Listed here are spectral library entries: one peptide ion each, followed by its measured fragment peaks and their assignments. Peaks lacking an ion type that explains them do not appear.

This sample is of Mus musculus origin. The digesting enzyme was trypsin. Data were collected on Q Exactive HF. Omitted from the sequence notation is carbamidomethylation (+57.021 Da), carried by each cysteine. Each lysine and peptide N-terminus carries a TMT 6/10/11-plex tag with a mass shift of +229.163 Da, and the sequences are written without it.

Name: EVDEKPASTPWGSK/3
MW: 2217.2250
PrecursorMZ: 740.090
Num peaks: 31
230.171 100 whole tag
256.145 6 internal PW-CO
284.140 3 internal PW
331.218 10 a1
345.197 5 y4-NH3++
359.213 23 b1
376.276 18 y1
430.286 5 a2
458.282 10 b2
463.309 10 y2
487.308 8 internal EK
520.330 35 y3
530.309 13 b5++
573.309 35 b3
578.835 5 b6++
614.354 8 b7++
648.865 4 b8-H2O++
649.351 3 b8-NH3++
657.870 9 b8++
674.356 6 a4
699.391 6 b9-H2O++
702.352 16 b4
706.410 16 y4
708.391 6 b9++
803.463 52 y5
823.471 3 y11++
904.503 11 y6
991.540 7 y7
1059.609 6 b5
1062.578 3 y8
1159.632 17 y9
Conf.: 90%